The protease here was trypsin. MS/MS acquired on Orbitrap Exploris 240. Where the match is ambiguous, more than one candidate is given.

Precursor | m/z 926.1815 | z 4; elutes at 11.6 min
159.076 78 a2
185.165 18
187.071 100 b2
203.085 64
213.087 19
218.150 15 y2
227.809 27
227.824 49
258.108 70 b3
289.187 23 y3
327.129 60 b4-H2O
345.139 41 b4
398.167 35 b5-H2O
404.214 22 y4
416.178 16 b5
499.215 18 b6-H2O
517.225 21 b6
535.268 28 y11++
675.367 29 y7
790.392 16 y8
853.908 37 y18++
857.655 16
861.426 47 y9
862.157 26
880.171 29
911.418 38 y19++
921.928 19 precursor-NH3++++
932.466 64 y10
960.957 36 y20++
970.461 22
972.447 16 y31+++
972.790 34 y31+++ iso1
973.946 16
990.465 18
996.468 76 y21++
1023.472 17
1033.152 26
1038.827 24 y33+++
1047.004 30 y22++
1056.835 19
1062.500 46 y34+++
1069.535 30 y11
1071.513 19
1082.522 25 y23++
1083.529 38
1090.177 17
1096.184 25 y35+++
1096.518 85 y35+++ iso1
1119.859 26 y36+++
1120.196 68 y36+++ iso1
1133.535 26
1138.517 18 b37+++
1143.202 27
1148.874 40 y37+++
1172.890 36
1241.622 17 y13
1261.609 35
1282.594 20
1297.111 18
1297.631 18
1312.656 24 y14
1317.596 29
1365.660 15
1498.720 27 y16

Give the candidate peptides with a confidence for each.
DAASATAQAADHAANATATAVDHAADATAHAADATVDAAK (99%)

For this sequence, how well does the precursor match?
The error is +0.5 ppm, given a calculated m/z of 926.1810.

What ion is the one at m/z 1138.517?
What appears at m/z 1138.517 is b37+++, namely the first 37 residues (DAASATAQAADHAANATATAVDHAADATAHAADATVD), charge 3+.

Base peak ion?
The signal at m/z 187.071 is annotated b2: the first 2 residues (DA), charge 1+.

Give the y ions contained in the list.
y2, y3, y4, y7, y8, y9, y10, y11, y13, y14, y16, y18, y19, y20, y21, y22, y23, y31, y33, y34, y35, y36 and y37.